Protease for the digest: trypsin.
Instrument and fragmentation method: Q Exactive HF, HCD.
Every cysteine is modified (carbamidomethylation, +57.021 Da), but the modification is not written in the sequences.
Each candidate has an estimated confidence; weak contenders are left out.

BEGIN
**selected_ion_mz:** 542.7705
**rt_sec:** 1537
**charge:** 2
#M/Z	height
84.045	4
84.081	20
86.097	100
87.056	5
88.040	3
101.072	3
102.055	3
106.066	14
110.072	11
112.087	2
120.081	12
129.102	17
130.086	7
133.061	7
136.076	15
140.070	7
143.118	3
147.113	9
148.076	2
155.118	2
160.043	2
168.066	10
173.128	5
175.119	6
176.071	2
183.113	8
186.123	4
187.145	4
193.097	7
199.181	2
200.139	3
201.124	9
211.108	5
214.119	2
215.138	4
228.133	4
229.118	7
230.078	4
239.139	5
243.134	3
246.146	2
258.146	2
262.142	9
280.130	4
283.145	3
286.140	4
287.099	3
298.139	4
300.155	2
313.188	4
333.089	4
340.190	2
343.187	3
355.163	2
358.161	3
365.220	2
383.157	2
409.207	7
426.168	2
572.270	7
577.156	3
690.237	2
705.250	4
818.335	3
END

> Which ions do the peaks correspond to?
[(147.113, "y_1 +K"), (262.142, "y_2 +D"), (409.207, "y_3 +F"), (572.270, "y_4 +Y"), (343.187, "y_5^2+ +I"), (228.133, "b_2 +LN"), (129.102, "y_1-H2O"), (130.086, "y_1-NH3"), (211.108, "b_2-NH3"), (383.157, "b_4-NH3"), (200.139, "a_2"), (230.078, "ND internal"), (286.140, "DGI internal"), (287.099, "NDG internal"), (426.168, "YFD internal"), (84.081, "immonium K-NH3"), (86.097, "immonium L/I"), (87.056, "immonium N"), (88.040, "immonium D"), (120.081, "immonium F"), (136.076, "immonium Y")]

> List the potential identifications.
LNDGIYFDK [0.99]